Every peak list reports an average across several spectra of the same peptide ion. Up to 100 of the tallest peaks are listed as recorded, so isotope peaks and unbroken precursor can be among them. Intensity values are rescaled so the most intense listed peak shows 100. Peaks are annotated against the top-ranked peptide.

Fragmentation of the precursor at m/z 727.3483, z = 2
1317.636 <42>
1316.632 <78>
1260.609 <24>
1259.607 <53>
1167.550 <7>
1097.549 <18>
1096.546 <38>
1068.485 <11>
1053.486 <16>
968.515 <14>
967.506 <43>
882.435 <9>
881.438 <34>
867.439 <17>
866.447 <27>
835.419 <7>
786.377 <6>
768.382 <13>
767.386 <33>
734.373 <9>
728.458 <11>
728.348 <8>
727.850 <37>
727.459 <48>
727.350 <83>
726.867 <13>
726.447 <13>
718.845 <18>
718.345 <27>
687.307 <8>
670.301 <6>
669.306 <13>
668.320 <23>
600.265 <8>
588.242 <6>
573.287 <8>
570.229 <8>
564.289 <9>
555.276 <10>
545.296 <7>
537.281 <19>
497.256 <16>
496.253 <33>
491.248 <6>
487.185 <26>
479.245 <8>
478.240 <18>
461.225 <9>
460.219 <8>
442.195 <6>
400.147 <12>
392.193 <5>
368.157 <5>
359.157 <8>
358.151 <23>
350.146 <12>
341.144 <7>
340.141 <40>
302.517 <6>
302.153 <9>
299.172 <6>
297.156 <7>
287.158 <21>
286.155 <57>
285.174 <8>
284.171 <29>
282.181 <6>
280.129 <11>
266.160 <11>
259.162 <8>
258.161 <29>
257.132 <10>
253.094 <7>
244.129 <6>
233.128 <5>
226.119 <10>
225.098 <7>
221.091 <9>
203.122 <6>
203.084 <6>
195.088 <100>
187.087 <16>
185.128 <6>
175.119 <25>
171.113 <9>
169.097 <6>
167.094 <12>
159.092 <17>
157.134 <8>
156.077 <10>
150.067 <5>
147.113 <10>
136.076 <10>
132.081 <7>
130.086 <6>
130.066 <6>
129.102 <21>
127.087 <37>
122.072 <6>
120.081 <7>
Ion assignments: 175.119 is y1 +R, 537.281 is y5, 668.320 is y6 +M, 767.386 is y7 +V, 866.447 is y8 +V, 967.506 is y9 +T, 1096.546 is y10 +E, 1259.607 is y11 +Y, 1316.632 is y12 +G, 195.088 is b2 +HG, 358.151 is b3 +Y, 487.185 is b4 +E, 588.242 is b5 +T, 687.307 is b6 +V, 786.377 is b7 +V, 392.193 is y3-17, 340.141 is b3-18, 570.229 is b5-18, 669.306 is b6-18, 167.094 is a2, 718.345 is p-18^2, 727.350 is p^2, 221.091 is internal-GY, 120.081 is immonium F, 136.076 is immonium Y, 341.144 is b3-18+i, 359.157 is b3+i, 670.301 is b6-18+i, 718.845 is p-18^2+i, 727.850 is p^2+i, 728.348 is p^2+2i, 768.382 is y7+i, 867.439 is y8+i, 968.515 is y9+i, 1097.549 is y10+i, 1260.609 is y11+i, 1317.636 is y12+i
Match: HGYETVVMGASFR
Match probability: 99%
Other contenders: nothing close
Elemental formula: C64H96N18O19S
Protein match: Transaldolase B (talB, P0A870)
Location: 216-228
Protein's organism: Escherichia coli

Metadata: Taxonomy: Escherichia coli. These are HCD spectra.